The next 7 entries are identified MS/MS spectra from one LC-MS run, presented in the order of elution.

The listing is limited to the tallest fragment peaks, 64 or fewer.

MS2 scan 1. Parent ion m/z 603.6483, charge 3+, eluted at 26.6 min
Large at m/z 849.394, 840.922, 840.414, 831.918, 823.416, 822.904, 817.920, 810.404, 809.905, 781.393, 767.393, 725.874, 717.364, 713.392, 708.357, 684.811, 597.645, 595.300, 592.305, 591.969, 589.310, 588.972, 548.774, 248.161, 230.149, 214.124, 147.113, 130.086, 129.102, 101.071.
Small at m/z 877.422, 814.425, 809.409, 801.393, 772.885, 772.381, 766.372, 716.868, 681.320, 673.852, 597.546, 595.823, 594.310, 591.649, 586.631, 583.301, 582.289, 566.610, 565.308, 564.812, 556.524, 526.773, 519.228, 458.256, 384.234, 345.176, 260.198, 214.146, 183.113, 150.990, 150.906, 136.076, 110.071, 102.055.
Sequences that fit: {"INRTLDTTGRMSSQTK": "99%"}
Backbone bonds with an ion: 8 of 15
Protein match: Carnitine O-palmitoyltransferase 1, liver isoform (Cpt1a, P97742)
Observed mass: 1807.923 Da
Fragment matches: {"101.071": "immonium Q", "129.102": "y1-H2O", "130.086": "y1-NH3", "147.113": "y1", "230.149": "y2-H2O", "248.161": "y2", "384.234": "b3", "458.256": "b8 2+", "548.774": "y10 2+", "564.812": "b10 2+", "597.645": "precursor-H2O 3+", "673.852": "b12 2+", "681.320": "y6", "708.357": "b13-H2O 2+", "713.392": "b6", "717.364": "b13 2+", "772.381": "b14-H2O 2+", "772.885": "b14-NH3 2+", "781.393": "b14 2+", "822.904": "b15-H2O 2+", "831.918": "b15 2+", "877.422": "y8-NH3"}

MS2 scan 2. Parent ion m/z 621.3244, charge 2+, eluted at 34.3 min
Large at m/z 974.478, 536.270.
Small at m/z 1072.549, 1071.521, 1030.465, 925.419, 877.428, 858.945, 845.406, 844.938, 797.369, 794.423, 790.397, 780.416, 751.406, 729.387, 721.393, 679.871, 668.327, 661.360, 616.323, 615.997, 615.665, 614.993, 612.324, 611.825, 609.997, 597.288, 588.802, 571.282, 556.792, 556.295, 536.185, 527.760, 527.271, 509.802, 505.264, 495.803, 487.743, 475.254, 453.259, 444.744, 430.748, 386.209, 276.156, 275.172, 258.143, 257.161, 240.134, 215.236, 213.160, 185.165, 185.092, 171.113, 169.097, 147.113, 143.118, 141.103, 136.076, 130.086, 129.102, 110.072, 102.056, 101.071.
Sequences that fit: {"VAPPSESVAEQK": "99%"}
Backbone bonds with an ion: 8 of 11
Protein match: Consortin (Cnst, Q8CBC4)
Observed mass: 1240.634 Da
Fragment matches: {"101.071": "immonium Q", "102.056": "immonium E", "129.102": "y1-H2O", "130.086": "y1-NH3", "141.103": "internal AP-CO", "143.118": "a2", "147.113": "y1", "169.097": "internal AP", "171.113": "b2", "185.092": "internal PS", "257.161": "y2-H2O", "258.143": "y2-NH3", "275.172": "y2", "475.254": "y4", "487.743": "y9 2+", "527.760": "y10-NH3 2+", "536.270": "y10 2+", "597.288": "internal PPSESV", "612.324": "precursor-H2O 2+", "668.327": "b7", "790.397": "y7", "877.428": "y8", "974.478": "y9"}

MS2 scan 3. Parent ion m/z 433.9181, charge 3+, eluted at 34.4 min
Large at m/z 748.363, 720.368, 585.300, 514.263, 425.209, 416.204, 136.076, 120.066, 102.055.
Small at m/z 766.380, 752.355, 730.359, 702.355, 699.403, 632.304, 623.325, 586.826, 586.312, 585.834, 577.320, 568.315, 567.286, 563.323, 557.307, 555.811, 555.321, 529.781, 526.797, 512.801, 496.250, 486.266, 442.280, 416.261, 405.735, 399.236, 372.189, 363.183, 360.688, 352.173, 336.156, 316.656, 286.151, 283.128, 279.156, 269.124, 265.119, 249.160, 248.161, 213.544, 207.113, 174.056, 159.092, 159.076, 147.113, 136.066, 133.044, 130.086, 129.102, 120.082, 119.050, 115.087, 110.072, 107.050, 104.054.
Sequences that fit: {"TRLDAPRLETK": "90%"}
Backbone bonds with an ion: 5 of 10
Protein match: RNA demethylase ALKBH5 (Alkbh5, Q3TSG4)
Observed mass: 1298.732 Da
Fragment matches: {"102.055": "immonium E", "129.102": "y1-H2O", "130.086": "y1-NH3", "147.113": "y1", "248.161": "y2", "279.156": "b5 2+", "405.735": "b7 2+", "486.266": "b4", "526.797": "b9 2+", "557.307": "b5", "568.315": "b10-H2O 2+", "577.320": "b10 2+"}

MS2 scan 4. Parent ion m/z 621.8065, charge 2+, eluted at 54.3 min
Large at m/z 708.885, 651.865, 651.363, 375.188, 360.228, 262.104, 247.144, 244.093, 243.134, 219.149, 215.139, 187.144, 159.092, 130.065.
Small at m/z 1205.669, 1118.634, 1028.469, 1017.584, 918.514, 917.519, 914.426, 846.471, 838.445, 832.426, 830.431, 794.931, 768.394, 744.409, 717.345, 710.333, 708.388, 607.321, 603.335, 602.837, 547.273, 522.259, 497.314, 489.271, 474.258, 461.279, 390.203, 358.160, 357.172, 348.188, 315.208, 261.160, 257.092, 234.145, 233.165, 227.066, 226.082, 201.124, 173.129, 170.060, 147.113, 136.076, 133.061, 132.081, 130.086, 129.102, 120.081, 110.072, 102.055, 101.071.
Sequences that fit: {"TLNGFYAEAEK": "90%"}
Backbone bonds with an ion: 5 of 10
Protein match: Golgin subfamily A member 7B (GOLGA7B, Q9D428)
Observed mass: 1241.598 Da
Fragment matches: {"102.055": "immonium E", "120.081": "immonium F", "129.102": "y1-H2O", "130.086": "y1-NH3", "136.076": "immonium Y", "147.113": "y1", "187.144": "a2", "215.139": "b2", "547.273": "y5", "710.333": "y6", "914.426": "y8", "1028.469": "y9"}

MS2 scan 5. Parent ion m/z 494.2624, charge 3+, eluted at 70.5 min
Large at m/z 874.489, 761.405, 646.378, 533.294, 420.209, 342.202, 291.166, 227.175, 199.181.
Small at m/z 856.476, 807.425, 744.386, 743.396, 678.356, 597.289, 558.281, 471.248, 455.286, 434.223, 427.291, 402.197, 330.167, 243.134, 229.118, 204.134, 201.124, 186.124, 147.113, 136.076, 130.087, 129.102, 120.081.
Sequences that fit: {"VTVNYPPYISEAK": "90%"}
Backbone bonds with an ion: 4 of 12
Protein match: Neurotrimin (Ntm, Q99PJ0)
Observed mass: 1479.765 Da
Fragment matches: {"129.102": "y1-H2O", "130.087": "y1-NH3", "136.076": "immonium Y", "147.113": "y1", "201.124": "b2", "330.167": "y3-NH3", "434.223": "y4", "807.425": "y7"}

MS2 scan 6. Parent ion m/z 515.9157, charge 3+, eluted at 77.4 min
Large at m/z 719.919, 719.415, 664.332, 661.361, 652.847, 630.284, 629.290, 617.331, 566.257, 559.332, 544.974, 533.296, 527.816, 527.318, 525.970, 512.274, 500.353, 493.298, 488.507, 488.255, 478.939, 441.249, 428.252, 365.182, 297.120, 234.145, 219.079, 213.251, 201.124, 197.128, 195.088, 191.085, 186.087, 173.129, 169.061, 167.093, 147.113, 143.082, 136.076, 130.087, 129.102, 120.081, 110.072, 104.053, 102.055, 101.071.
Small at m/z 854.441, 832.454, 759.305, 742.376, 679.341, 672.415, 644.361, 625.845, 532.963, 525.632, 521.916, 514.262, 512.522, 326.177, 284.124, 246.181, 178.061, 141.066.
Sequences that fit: {"SMSTDGLMKFVDSK": "90%"}
Backbone bonds with an ion: 4 of 13
Protein match: Citrate synthase, mitochondrial (Cs, Q9CZU6)
Observed mass: 1544.725 Da
Fragment matches: {"104.053": "immonium M", "120.081": "immonium F", "129.102": "y1-H2O", "130.087": "y1-NH3", "147.113": "y1", "191.085": "a2", "219.079": "b2", "234.145": "y2", "664.332": "y12 2+", "854.441": "y7"}

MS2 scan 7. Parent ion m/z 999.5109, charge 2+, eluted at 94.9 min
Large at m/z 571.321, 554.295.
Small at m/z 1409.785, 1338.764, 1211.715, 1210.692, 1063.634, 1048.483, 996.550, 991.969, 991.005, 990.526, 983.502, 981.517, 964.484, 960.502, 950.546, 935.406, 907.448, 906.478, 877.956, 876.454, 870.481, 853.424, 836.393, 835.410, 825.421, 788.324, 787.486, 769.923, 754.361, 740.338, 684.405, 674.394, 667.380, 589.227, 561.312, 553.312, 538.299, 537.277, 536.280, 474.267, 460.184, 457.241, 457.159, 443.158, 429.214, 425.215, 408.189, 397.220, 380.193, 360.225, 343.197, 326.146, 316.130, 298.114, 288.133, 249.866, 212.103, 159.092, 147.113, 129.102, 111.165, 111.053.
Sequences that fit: {"WGTDEAQFIYILGNRSK": "99%"}
Backbone bonds with an ion: 12 of 16
Observed mass: 1997.007 Da
Fragment matches: {"129.102": "y1-H2O", "147.113": "y1", "159.092": "immonium W", "460.184": "b4", "561.312": "y5", "589.227": "b5", "674.394": "y6", "769.923": "y13 2+", "787.486": "y7", "788.324": "b7", "877.956": "y15 2+", "906.478": "y16 2+", "935.406": "b8", "950.546": "y8", "991.005": "precursor-NH3 2+", "1048.483": "b9", "1063.634": "y9", "1210.692": "y10", "1338.764": "y11", "1409.785": "y12"}

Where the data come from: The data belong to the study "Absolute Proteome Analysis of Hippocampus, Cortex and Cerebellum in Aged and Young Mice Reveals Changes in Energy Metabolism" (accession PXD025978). The specimen is from Mus musculus. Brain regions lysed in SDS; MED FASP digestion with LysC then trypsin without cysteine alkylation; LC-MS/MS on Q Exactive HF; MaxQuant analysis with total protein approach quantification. Proteins were digested with trypsin. Spectra were acquired by HCD fragmentation; the instrument was Q Exactive HF.